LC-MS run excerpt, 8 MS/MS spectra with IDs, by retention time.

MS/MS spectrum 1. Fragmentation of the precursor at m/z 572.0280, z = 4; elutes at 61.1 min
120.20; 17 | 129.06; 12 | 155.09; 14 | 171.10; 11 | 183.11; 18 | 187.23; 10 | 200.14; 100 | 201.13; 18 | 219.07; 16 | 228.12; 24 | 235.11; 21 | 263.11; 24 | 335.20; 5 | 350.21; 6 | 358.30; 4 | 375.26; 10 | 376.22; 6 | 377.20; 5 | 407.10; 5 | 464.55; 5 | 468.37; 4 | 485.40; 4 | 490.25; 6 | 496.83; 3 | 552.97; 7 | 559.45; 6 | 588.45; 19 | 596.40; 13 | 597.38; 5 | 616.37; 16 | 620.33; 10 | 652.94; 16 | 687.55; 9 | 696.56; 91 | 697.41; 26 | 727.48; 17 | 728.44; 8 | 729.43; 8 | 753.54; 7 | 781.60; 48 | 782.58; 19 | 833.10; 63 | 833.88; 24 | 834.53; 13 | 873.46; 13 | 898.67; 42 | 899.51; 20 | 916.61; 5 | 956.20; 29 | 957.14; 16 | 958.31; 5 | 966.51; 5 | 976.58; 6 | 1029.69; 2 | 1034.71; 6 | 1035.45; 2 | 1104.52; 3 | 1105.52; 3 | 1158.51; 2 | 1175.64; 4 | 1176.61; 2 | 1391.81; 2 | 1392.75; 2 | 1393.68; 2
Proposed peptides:
* NLFDMCGISEAQLKDRETSK, probable
From protein: Actin nucleation-promoting factor WASL (WASL, O00401); Measured neutral mass: 2284.083 Da
Fragment annotation:
120.20; 17 = F immonium | 129.06; 12 = y1-H2O | 155.09; 14 = ? | 171.10; 11 = ? | 183.11; 18 = ? | 187.23; 10 = ? | 200.14; 100 = a2 | 201.13; 18 = ? | 219.07; 16 = ? | 228.12; 24 = b2 | 235.11; 21 = ? | 263.11; 24 = ? | 335.20; 5 = y3 | 350.21; 6 = ? | 358.30; 4 = b3-NH3 | 375.26; 10 = b3 | 376.22; 6 = ? | 377.20; 5 = ? | 407.10; 5 = ? | 464.55; 5 = ? | 468.37; 4 = ? | 485.40; 4 = ? | 490.25; 6 = b4 | 496.83; 3 = ? | 552.97; 7 = y9++ | 559.45; 6 = ? | 588.45; 19 = y10++ | 596.40; 13 = ? | 597.38; 5 = ? | 616.37; 16 = ? | 620.33; 10 = y5 | 652.94; 16 = y11++ | 687.55; 9 = y12-H2O++ | 696.56; 91 = y12++ | 697.41; 26 = ? | 727.48; 17 = ? | 728.44; 8 = ? | 729.43; 8 = ? | 753.54; 7 = ? | 781.60; 48 = y14++ | 782.58; 19 = ? | 833.10; 63 = y15++ | 833.88; 24 = ? | 834.53; 13 = ? | 873.46; 13 = ? | 898.67; 42 = y16++ | 899.51; 20 = ? | 916.61; 5 = ? | 956.20; 29 = y17++ | 957.14; 16 = ? | 958.31; 5 = ? | 966.51; 5 = ? | 976.58; 6 = y8 | 1029.69; 2 = ? | 1034.71; 6 = ? | 1035.45; 2 = ? | 1104.52; 3 = y9 | 1105.52; 3 = ? | 1158.51; 2 = ? | 1175.64; 4 = y10 | 1176.61; 2 = y10 isotope | 1391.81; 2 = y12 | 1392.75; 2 = y12 isotope | 1393.68; 2 = ?

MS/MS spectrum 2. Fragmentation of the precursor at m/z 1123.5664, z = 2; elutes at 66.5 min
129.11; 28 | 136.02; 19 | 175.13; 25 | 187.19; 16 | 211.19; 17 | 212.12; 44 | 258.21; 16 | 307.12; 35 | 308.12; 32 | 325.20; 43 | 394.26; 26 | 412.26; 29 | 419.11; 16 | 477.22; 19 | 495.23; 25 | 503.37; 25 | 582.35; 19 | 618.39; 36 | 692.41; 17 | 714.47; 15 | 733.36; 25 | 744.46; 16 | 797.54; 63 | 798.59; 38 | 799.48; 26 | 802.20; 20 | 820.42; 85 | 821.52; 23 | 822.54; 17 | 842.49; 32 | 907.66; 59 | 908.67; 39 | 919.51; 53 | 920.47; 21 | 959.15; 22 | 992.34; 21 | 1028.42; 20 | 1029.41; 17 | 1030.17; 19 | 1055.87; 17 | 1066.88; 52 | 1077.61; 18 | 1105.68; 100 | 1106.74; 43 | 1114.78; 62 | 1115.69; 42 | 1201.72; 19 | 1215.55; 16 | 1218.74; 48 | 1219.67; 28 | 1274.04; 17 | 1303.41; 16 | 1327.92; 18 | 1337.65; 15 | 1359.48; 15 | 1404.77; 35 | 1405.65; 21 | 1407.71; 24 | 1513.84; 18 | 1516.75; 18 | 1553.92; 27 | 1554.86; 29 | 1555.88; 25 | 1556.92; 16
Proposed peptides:
* NPLSTSNQWLWVSDDTVRK, confident
Elemental formula: C99H152N28O32; Matched intensity: 54%; From protein: Ubiquitin carboxyl-terminal hydrolase 30 (USP30, Q70CQ3); Measured neutral mass: 2245.118 Da
Fragment annotation:
129.11; 28 = y1-H2O | 136.02; 19 = ? | 175.13; 25 = ? | 187.19; 16 = ? | 211.19; 17 = ? | 212.12; 44 = b2 | 258.21; 16 = ? | 307.12; 35 = b3-H2O | 308.12; 32 = ? | 325.20; 43 = b3 | 394.26; 26 = b4-H2O | 412.26; 29 = b4 | 419.11; 16 = ? | 477.22; 19 = ? | 495.23; 25 = b5-H2O | 503.37; 25 = y4 | 582.35; 19 = b6-H2O | 618.39; 36 = y5 | 692.41; 17 = ? | 714.47; 15 = b7 | 733.36; 25 = y6 | 744.46; 16 = ? | 797.54; 63 = ? | 798.59; 38 = ? | 799.48; 26 = ? | 802.20; 20 = ? | 820.42; 85 = y7 | 821.52; 23 = y7 isotope | 822.54; 17 = ? | 842.49; 32 = b8 | 907.66; 59 = ? | 908.67; 39 = ? | 919.51; 53 = y8 | 920.47; 21 = y8 isotope | 959.15; 22 = ? | 992.34; 21 = ? | 1028.42; 20 = b9 | 1029.41; 17 = ? | 1030.17; 19 = ? | 1055.87; 17 = ? | 1066.88; 52 = y18++ | 1077.61; 18 = ? | 1105.68; 100 = y9 | 1106.74; 43 = y9 isotope | 1114.78; 62 = p-H2O++ | 1115.69; 42 = ? | 1201.72; 19 = y10-NH3 | 1215.55; 16 = ? | 1218.74; 48 = y10 | 1219.67; 28 = y10 isotope | 1274.04; 17 = ? | 1303.41; 16 = ? | 1327.92; 18 = ? | 1337.65; 15 = ? | 1359.48; 15 = ? | 1404.77; 35 = y11 | 1405.65; 21 = y11 isotope | 1407.71; 24 = ? | 1513.84; 18 = b13 | 1516.75; 18 = ? | 1553.92; 27 = ? | 1554.86; 29 = ? | 1555.88; 25 = ? | 1556.92; 16 = ?

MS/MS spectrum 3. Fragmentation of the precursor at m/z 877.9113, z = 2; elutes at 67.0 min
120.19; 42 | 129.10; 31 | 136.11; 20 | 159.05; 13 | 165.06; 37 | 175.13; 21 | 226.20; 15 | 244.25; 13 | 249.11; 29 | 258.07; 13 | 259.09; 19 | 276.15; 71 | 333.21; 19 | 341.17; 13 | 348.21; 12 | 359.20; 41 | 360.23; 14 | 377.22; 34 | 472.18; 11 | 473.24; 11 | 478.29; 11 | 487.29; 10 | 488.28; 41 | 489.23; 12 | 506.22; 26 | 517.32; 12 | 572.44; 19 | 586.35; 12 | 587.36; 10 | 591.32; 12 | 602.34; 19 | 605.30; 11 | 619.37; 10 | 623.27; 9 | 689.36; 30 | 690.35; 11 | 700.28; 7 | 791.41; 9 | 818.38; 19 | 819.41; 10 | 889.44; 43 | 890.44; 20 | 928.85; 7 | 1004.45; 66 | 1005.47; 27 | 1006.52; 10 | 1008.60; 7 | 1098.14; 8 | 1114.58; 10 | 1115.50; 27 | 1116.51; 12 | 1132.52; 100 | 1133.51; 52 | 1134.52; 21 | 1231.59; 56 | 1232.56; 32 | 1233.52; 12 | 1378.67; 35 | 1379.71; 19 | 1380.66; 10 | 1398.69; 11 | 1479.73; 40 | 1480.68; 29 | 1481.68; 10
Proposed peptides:
* FQTFVQDAESNPLCR, probable
From protein: Rho guanine nucleotide exchange factor 12 (ARHGEF12, Q9NZN5); Measured neutral mass: 1753.808 Da
Fragment annotation:
120.19; 42 = ? | 129.10; 31 = ? | 136.11; 20 = ? | 159.05; 13 = ? | 165.06; 37 = ? | 175.13; 21 = y1 | 226.20; 15 = ? | 244.25; 13 = ? | 249.11; 29 = ? | 258.07; 13 = b2-H2O | 259.09; 19 = b2-NH3 | 276.15; 71 = b2 | 333.21; 19 = ? | 341.17; 13 = ? | 348.21; 12 = ? | 359.20; 41 = b3-H2O | 360.23; 14 = ? | 377.22; 34 = b3 | 472.18; 11 = ? | 473.24; 11 = ? | 478.29; 11 = ? | 487.29; 10 = ? | 488.28; 41 = y4 | 489.23; 12 = y4 isotope | 506.22; 26 = b4-H2O | 517.32; 12 = ? | 572.44; 19 = ? | 586.35; 12 = ? | 587.36; 10 = ? | 591.32; 12 = ? | 602.34; 19 = y5 | 605.30; 11 = b5-H2O | 619.37; 10 = ? | 623.27; 9 = b5 | 689.36; 30 = y6 | 690.35; 11 = y6 isotope | 700.28; 7 = ? | 791.41; 9 = ? | 818.38; 19 = y7 | 819.41; 10 = y7 isotope | 889.44; 43 = y8 | 890.44; 20 = y8 isotope | 928.85; 7 = ? | 1004.45; 66 = y9 | 1005.47; 27 = y9 isotope | 1006.52; 10 = ? | 1008.60; 7 = ? | 1098.14; 8 = ? | 1114.58; 10 = y10-H2O | 1115.50; 27 = y10-NH3 | 1116.51; 12 = y10-NH3 isotope | 1132.52; 100 = y10 | 1133.51; 52 = y10 isotope | 1134.52; 21 = ? | 1231.59; 56 = y11 | 1232.56; 32 = y11 isotope | 1233.52; 12 = ? | 1378.67; 35 = y12 | 1379.71; 19 = y12 isotope | 1380.66; 10 = ? | 1398.69; 11 = ? | 1479.73; 40 = y13 | 1480.68; 29 = y13 isotope | 1481.68; 10 = ?

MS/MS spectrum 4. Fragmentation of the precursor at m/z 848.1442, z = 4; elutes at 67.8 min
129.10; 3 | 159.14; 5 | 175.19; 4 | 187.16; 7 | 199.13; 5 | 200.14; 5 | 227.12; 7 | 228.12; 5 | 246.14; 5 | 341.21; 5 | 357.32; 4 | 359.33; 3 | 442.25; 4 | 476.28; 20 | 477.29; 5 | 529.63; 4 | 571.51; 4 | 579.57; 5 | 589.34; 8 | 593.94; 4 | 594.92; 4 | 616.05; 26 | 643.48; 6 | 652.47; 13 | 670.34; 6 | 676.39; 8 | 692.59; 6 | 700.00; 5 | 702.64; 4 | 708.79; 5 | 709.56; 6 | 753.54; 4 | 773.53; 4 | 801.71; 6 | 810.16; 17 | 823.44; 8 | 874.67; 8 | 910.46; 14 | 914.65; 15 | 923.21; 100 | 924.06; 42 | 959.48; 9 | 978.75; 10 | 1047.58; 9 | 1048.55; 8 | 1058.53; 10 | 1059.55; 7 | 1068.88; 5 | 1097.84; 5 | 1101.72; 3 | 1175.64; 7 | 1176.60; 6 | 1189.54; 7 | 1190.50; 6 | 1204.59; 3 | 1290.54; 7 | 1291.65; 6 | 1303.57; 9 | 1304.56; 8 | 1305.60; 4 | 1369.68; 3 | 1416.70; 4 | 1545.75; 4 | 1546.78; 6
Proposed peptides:
* VSNTQYHEVMNLEPENTLDQHSFSLPTCR, probable
From protein: Centromere/kinetochore protein zw10 homolog (ZW10, O43264); Measured neutral mass: 3388.548 Da
Fragment annotation:
129.10; 3 = ? | 159.14; 5 = a2 | 175.19; 4 = y1 | 187.16; 7 = b2 | 199.13; 5 = ? | 200.14; 5 = ? | 227.12; 7 = ? | 228.12; 5 = ? | 246.14; 5 = ? | 341.21; 5 = ? | 357.32; 4 = ? | 359.33; 3 = ? | 442.25; 4 = ? | 476.28; 20 = y4 | 477.29; 5 = y4 isotope | 529.63; 4 = ? | 571.51; 4 = ? | 579.57; 5 = ? | 589.34; 8 = y5 | 593.94; 4 = ? | 594.92; 4 = ? | 616.05; 26 = y16+++ | 643.48; 6 = ? | 652.47; 13 = b11++ | 670.34; 6 = ? | 676.39; 8 = y6 | 692.59; 6 = ? | 700.00; 5 = ? | 702.64; 4 = ? | 708.79; 5 = ? | 709.56; 6 = ? | 753.54; 4 = ? | 773.53; 4 = b13++ | 801.71; 6 = ? | 810.16; 17 = y14++ | 823.44; 8 = y7 | 874.67; 8 = y15++ | 910.46; 14 = y8 | 914.65; 15 = ? | 923.21; 100 = y16++ | 924.06; 42 = ? | 959.48; 9 = b8 | 978.75; 10 = y17-H2O++ | 1047.58; 9 = y9 | 1048.55; 8 = ? | 1058.53; 10 = b9 | 1059.55; 7 = b9 isotope | 1068.88; 5 = ? | 1097.84; 5 = ? | 1101.72; 3 = ? | 1175.64; 7 = y10 | 1176.60; 6 = y10 isotope | 1189.54; 7 = b10 | 1190.50; 6 = ? | 1204.59; 3 = ? | 1290.54; 7 = y11 | 1291.65; 6 = y11 isotope | 1303.57; 9 = b11 | 1304.56; 8 = b11 isotope | 1305.60; 4 = ? | 1369.68; 3 = ? | 1416.70; 4 = b12 | 1545.75; 4 = b13 | 1546.78; 6 = ?

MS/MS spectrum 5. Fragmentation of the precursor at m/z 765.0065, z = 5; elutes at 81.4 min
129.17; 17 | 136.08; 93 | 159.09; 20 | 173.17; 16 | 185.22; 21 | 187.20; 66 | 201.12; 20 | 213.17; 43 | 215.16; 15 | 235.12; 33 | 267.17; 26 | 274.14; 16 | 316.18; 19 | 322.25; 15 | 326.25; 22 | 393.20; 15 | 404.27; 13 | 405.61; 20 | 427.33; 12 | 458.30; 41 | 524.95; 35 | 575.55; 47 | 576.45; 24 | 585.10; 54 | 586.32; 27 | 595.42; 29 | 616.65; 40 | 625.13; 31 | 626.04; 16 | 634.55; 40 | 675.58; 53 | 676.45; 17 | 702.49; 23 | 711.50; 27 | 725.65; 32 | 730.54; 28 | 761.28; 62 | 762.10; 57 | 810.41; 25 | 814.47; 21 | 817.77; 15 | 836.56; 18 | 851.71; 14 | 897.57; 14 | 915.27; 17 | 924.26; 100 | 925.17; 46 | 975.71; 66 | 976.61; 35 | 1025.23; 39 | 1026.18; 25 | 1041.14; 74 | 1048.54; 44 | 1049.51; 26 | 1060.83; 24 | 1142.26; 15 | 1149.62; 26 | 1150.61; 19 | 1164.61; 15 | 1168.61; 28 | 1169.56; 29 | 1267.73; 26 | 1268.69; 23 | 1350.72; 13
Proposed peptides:
* VGTETVRAPGSLVISAYAVCPDITATVTPDLKHPEGR, probable
From protein: Phosphoribosylformylglycinamidine synthase (PFAS, O15067); Measured neutral mass: 3819.996 Da
Fragment annotation:
129.17; 17 = a2 | 136.08; 93 = Y immonium | 159.09; 20 = ? | 173.17; 16 = ? | 185.22; 21 = ? | 187.20; 66 = ? | 201.12; 20 = ? | 213.17; 43 = ? | 215.16; 15 = y2-NH3 | 235.12; 33 = ? | 267.17; 26 = ? | 274.14; 16 = ? | 316.18; 19 = ? | 322.25; 15 = ? | 326.25; 22 = ? | 393.20; 15 = ? | 404.27; 13 = ? | 405.61; 20 = ? | 427.33; 12 = ? | 458.30; 41 = y4 | 524.95; 35 = y9++ | 575.55; 47 = y10++ | 576.45; 24 = ? | 585.10; 54 = b12++ | 586.32; 27 = ? | 595.42; 29 = y5 | 616.65; 40 = ? | 625.13; 31 = y11++ | 626.04; 16 = ? | 634.55; 40 = b13++ | 675.58; 53 = y12++ | 676.45; 17 = ? | 702.49; 23 = ? | 711.50; 27 = ? | 725.65; 32 = ? | 730.54; 28 = ? | 761.28; 62 = ? | 762.10; 57 = ? | 810.41; 25 = ? | 814.47; 21 = b8 | 817.77; 15 = ? | 836.56; 18 = y7 | 851.71; 14 = b17++ | 897.57; 14 = ? | 915.27; 17 = ? | 924.26; 100 = y17++ | 925.17; 46 = ? | 975.71; 66 = y18++ | 976.61; 35 = ? | 1025.23; 39 = y19++ | 1026.18; 25 = ? | 1041.14; 74 = ? | 1048.54; 44 = y9 | 1049.51; 26 = y9 isotope | 1060.83; 24 = y20++ | 1142.26; 15 = ? | 1149.62; 26 = y10 | 1150.61; 19 = ? | 1164.61; 15 = ? | 1168.61; 28 = b12 | 1169.56; 29 = ? | 1267.73; 26 = b13 | 1268.69; 23 = b13 isotope | 1350.72; 13 = ?

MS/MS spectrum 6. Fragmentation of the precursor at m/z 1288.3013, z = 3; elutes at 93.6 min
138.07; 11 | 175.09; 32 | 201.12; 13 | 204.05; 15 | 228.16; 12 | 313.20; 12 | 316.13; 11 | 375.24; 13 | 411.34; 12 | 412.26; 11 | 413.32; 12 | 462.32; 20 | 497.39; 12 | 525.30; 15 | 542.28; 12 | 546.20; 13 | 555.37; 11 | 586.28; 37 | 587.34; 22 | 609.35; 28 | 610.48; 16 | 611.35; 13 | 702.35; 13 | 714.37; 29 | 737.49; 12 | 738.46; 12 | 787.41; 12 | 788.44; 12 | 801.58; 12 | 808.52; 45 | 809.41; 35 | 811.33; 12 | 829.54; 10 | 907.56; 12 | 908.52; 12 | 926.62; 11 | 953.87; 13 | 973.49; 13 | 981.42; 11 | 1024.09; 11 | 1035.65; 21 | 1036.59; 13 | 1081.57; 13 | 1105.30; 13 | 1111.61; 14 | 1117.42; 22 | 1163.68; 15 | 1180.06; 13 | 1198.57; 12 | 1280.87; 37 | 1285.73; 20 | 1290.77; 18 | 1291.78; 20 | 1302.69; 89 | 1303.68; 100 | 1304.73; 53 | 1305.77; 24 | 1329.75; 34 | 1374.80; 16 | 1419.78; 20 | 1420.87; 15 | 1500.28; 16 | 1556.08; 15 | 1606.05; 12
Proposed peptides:
* QSVNISLSGCQPAPEGYSPTLQWQQQQVAQFSTVR, probable
From protein: Gem-associated protein 2 (GEMIN2, O14893); Measured neutral mass: 3861.882 Da
Fragment annotation:
138.07; 11 = ? | 175.09; 32 = y1 | 201.12; 13 = ? | 204.05; 15 = ? | 228.16; 12 = ? | 313.20; 12 = ? | 316.13; 11 = ? | 375.24; 13 = y3 | 411.34; 12 = ? | 412.26; 11 = ? | 413.32; 12 = ? | 462.32; 20 = y4 | 497.39; 12 = ? | 525.30; 15 = b5-NH3 | 542.28; 12 = b5 | 546.20; 13 = ? | 555.37; 11 = ? | 586.28; 37 = ? | 587.34; 22 = ? | 609.35; 28 = y5 | 610.48; 16 = ? | 611.35; 13 = ? | 702.35; 13 = ? | 714.37; 29 = ? | 737.49; 12 = y6 | 738.46; 12 = ? | 787.41; 12 = ? | 788.44; 12 = ? | 801.58; 12 = ? | 808.52; 45 = y7 | 809.41; 35 = ? | 811.33; 12 = ? | 829.54; 10 = b8 | 907.56; 12 = y8 | 908.52; 12 = ? | 926.62; 11 = ? | 953.87; 13 = ? | 973.49; 13 = ? | 981.42; 11 = ? | 1024.09; 11 = ? | 1035.65; 21 = y9 | 1036.59; 13 = y9 isotope | 1081.57; 13 = ? | 1105.30; 13 = ? | 1111.61; 14 = ? | 1117.42; 22 = ? | 1163.68; 15 = y10 | 1180.06; 13 = ? | 1198.57; 12 = ? | 1280.87; 37 = y22-H2O++ | 1285.73; 20 = b13 | 1290.77; 18 = ? | 1291.78; 20 = y11 | 1302.69; 89 = ? | 1303.68; 100 = ? | 1304.73; 53 = ? | 1305.77; 24 = ? | 1329.75; 34 = ? | 1374.80; 16 = ? | 1419.78; 20 = y12 | 1420.87; 15 = y12 isotope | 1500.28; 16 = ? | 1556.08; 15 = ? | 1606.05; 12 = ?

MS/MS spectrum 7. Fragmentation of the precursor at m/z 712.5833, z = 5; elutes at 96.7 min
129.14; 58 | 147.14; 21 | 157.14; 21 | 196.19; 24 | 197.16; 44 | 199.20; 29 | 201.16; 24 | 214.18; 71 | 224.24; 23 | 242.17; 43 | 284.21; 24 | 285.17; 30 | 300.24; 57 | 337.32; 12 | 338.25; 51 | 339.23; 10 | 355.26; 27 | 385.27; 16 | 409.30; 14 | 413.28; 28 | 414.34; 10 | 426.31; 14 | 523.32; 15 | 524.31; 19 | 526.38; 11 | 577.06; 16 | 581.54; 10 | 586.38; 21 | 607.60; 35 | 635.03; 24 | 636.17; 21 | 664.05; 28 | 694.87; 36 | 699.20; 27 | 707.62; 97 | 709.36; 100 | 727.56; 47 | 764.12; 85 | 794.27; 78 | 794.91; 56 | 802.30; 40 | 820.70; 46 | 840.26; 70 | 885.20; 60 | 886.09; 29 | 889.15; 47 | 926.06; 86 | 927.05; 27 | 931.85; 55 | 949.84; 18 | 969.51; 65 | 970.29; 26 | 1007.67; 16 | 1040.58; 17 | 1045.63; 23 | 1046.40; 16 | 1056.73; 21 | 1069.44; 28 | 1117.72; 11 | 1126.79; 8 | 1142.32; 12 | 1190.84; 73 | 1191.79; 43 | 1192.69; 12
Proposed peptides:
* QLLADIIQFHPGDTLKEILSLSASREQEAAHK, confident
Elemental formula: C157H256N44O50; Matched intensity: 49%; From protein: Ras GTPase-activating-like protein IQGAP3 (IQGAP3, Q86VI3); Measured neutral mass: 3557.880 Da
Fragment annotation:
129.14; 58 = y1-H2O | 147.14; 21 = y1 | 157.14; 21 = ? | 196.19; 24 = ? | 197.16; 44 = ? | 199.20; 29 = ? | 201.16; 24 = ? | 214.18; 71 = a2 | 224.24; 23 = b2-H2O | 242.17; 43 = b2 | 284.21; 24 = y2 | 285.17; 30 = ? | 300.24; 57 = ? | 337.32; 12 = b3-H2O or y3-H2O | 338.25; 51 = ? | 339.23; 10 = ? | 355.26; 27 = y3 or b3 | 385.27; 16 = ? | 409.30; 14 = b4-NH3 or y4-NH3 | 413.28; 28 = ? | 414.34; 10 = ? | 426.31; 14 = y4 or b4 | 523.32; 15 = b5-H2O | 524.31; 19 = b5-NH3 | 526.38; 11 = ? | 577.06; 16 = ? | 581.54; 10 = ? | 586.38; 21 = ? | 607.60; 35 = ? | 635.03; 24 = ? | 636.17; 21 = ? | 664.05; 28 = y12++ | 694.87; 36 = ? | 699.20; 27 = ? | 707.62; 97 = y13++ | 709.36; 100 = p-H2O^5 | 727.56; 47 = ? | 764.12; 85 = y14++ | 794.27; 78 = y22+++ | 794.91; 56 = ? | 802.30; 40 = ? | 820.70; 46 = y15++ | 840.26; 70 = ? | 885.20; 60 = y16++ | 886.09; 29 = ? | 889.15; 47 = y24+++ | 926.06; 86 = ? | 927.05; 27 = ? | 931.85; 55 = y25+++ | 949.84; 18 = ? | 969.51; 65 = y26+++ | 970.29; 26 = ? | 1007.67; 16 = ? | 1040.58; 17 = ? | 1045.63; 23 = ? | 1046.40; 16 = ? | 1056.73; 21 = ? | 1069.44; 28 = ? | 1117.72; 11 = ? | 1126.79; 8 = y10 | 1142.32; 12 = y21++ | 1190.84; 73 = y22++ | 1191.79; 43 = ? | 1192.69; 12 = ?

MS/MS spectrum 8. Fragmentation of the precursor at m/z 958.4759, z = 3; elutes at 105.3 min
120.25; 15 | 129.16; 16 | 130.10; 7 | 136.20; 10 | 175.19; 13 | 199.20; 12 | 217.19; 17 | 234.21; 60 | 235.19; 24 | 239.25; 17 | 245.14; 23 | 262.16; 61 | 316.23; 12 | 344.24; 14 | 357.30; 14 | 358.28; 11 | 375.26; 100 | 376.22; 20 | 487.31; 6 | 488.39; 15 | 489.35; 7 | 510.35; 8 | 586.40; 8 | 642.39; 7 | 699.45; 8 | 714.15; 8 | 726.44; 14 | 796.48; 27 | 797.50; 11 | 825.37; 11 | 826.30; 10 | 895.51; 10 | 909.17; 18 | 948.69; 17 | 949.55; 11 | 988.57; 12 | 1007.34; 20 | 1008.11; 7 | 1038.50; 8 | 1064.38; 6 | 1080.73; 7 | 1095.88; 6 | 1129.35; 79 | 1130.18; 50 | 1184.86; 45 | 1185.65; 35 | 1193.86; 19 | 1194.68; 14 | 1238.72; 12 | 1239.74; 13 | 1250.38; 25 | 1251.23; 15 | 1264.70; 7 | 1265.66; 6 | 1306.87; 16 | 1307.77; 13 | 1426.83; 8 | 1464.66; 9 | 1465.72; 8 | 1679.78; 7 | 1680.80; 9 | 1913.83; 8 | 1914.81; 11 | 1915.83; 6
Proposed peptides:
* NFLIEPFVPHSQAEEFYVCIYATR, probable
From protein: ATP-citrate synthase (ACLY, P53396); Measured neutral mass: 2872.406 Da
Fragment annotation:
120.25; 15 = F immonium | 129.16; 16 = ? | 130.10; 7 = ? | 136.20; 10 = Y immonium | 175.19; 13 = y1 | 199.20; 12 = ? | 217.19; 17 = ? | 234.21; 60 = a2 | 235.19; 24 = ? | 239.25; 17 = ? | 245.14; 23 = b2-NH3 | 262.16; 61 = b2 | 316.23; 12 = ? | 344.24; 14 = ? | 357.30; 14 = b3-H2O | 358.28; 11 = ? | 375.26; 100 = b3 | 376.22; 20 = b3 isotope | 487.31; 6 = ? | 488.39; 15 = b4 | 489.35; 7 = b4 isotope | 510.35; 8 = y4 | 586.40; 8 = ? | 642.39; 7 = ? | 699.45; 8 = ? | 714.15; 8 = ? | 726.44; 14 = y6 | 796.48; 27 = b14-H2O++ or y20+++ | 797.50; 11 = ? | 825.37; 11 = y7 | 826.30; 10 = ? | 895.51; 10 = ? | 909.17; 18 = y15++ | 948.69; 17 = y16-H2O++ | 949.55; 11 = ? | 988.57; 12 = y8 | 1007.34; 20 = y17++ | 1008.11; 7 = ? | 1038.50; 8 = ? | 1064.38; 6 = ? | 1080.73; 7 = y18++ | 1095.88; 6 = ? | 1129.35; 79 = y19++ | 1130.18; 50 = ? | 1184.86; 45 = y20-H2O++ | 1185.65; 35 = ? | 1193.86; 19 = y20++ | 1194.68; 14 = ? | 1238.72; 12 = ? | 1239.74; 13 = ? | 1250.38; 25 = y21++ | 1251.23; 15 = ? | 1264.70; 7 = ? | 1265.66; 6 = ? | 1306.87; 16 = y22++ | 1307.77; 13 = ? | 1426.83; 8 = ? | 1464.66; 9 = y12 | 1465.72; 8 = y12 isotope | 1679.78; 7 = y14 | 1680.80; 9 = y14 isotope | 1913.83; 8 = y16 | 1914.81; 11 = y16 isotope | 1915.83; 6 = ?

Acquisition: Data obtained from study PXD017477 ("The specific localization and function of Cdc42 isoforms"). The analysed material came from Homo sapiens. The study asks whether the two splice isoforms of CDC42, the ubiquitous (CDC42u) and the brain isoform (CDC42b), bind different partners. GFP-tagged constitutively active forms of each isoform, and a GFP-only control, were expressed in HEK cells and pulled down with GFP-Trap beads. Co-precipitated proteins were identified by LC-MS/MS with 4 replicates per condition. GFP-Trap pull-down from transfected HEK cell lysates, on-bead trypsin/LysC digestion, C18 StageTip desalting; nanoLC C18 50 cm, 100 min gradient, Orbitrap Fusion with HCD and ion-trap MS/MS; Sequest HT/Proteome Discoverer search results (.msf). Enzymatic digestion was performed using trypsin. Acquisition: HCD on Orbitrap Fusion. Expect fragment mass errors of up to 0.5 m/z.